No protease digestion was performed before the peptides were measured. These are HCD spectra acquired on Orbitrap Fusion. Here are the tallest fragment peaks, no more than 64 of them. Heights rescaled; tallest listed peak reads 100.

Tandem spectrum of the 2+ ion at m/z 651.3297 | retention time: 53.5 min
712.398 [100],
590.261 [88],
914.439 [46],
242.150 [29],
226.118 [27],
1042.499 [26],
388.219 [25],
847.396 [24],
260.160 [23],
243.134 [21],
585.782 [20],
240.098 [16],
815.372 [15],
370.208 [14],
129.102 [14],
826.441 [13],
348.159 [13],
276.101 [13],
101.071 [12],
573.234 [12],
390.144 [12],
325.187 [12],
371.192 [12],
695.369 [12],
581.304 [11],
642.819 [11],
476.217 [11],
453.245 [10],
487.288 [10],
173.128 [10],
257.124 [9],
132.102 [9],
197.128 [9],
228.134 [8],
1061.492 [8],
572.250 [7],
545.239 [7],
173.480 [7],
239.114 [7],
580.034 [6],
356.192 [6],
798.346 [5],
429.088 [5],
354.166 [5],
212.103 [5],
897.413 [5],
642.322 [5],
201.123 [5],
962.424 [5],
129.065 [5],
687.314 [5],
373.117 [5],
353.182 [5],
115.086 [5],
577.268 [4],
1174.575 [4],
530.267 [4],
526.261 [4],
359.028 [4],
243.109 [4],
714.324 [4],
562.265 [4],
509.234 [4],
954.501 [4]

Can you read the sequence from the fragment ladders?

The precursor at m/z 651.3297 with charge 2+ has a neutral mass of 1300.645 Da.

From a start of water plus a proton (19.018), the y ions read from the C-terminal end:
y1 132.102: +113.084 = L/I
y2 260.160: +128.058 = Q
y3 388.219: +128.059 = Q
y4 487.288: +99.069 = V
y6 712.398: +225.110 = a gap, perhaps P + Q
y7 826.441: +114.043 = N
y8 954.501: +128.060 = Q
Last y -> MH+ (whole peptide): 347.15 = residues left unassigned

Start at 1.007 (a proton) and follow the b series from the N-terminus:
b2 201.123: +200.116 = a gap, perhaps L/I + S, or T + V
b3 348.159: +147.036 = M(+15.99)
b4 476.217: +128.058 = Q
b5 590.261: +114.044 = N
b6 687.314: +97.053 = P
b7 815.372: +128.058 = Q
b8 914.439: +99.067 = V
b9 1042.499: +128.060 = Q
Subtracting water and the last b ion from MH+: 241.14 = a gap, perhaps L/I + Q

Combined: [200.116]M[Oxidation]QNPQVQQL. These steps give only the mass of each gap. Leu and Ile weigh the same, so both are written L.

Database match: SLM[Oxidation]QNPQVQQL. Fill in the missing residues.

SL weighs 200.116, for the gap of 200.116.
Calculated mass 1300.645 Da; observed 1300.645 Da.

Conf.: 0.99
Labelled peaks:
| m/z | ion |
|---|---|
| 101.07 | Imm-Q |
| 132.10 | y1+ |
| 173.13 | a2+ |
| 201.12 | b2+ |
| 212.10 | internal NP |
| 226.12 | internal PQ |
| 228.13 | internal QV |
| 242.15 | y2-H2O+ |
| 243.11 | internal QN |
| 243.13 | y2-NH3+ |
| 257.12 | internal QQ |
| 260.16 | y2+ |
| 276.10 | internal M[Oxidation]Q |
| 325.19 | internal PQV |
| 348.16 | b3+ |
| 356.19 | internal QVQ |
| 370.21 | y3-H2O+ |
| 371.19 | y3-NH3+ |
| 388.22 | y3+ |
| 390.14 | internal M[Oxidation]QN |
| 453.25 | internal PQVQ |
| 476.22 | b4+ |
| 487.29 | y4+ |
| 526.26 | b5-CH4SO+ |
| 562.27 | a5+ |
| 572.25 | b5-H2O+ |
| 573.23 | b5-NH3+ |
| 581.30 | internal PQVQQ |
| 590.26 | b5+ |
| 642.32 | p-H2O++ |
| 642.82 | p-NH3++ |
| 687.31 | b6+ |
| 695.37 | y6-NH3+ |
| 712.40 | y6+ |
| 798.35 | b7-NH3+ |
| 815.37 | b7+ |
| 826.44 | y7+ |
| 897.41 | b8-NH3+ |
| 914.44 | b8+ |
| 954.50 | y8+ |
| 1042.50 | b9+ |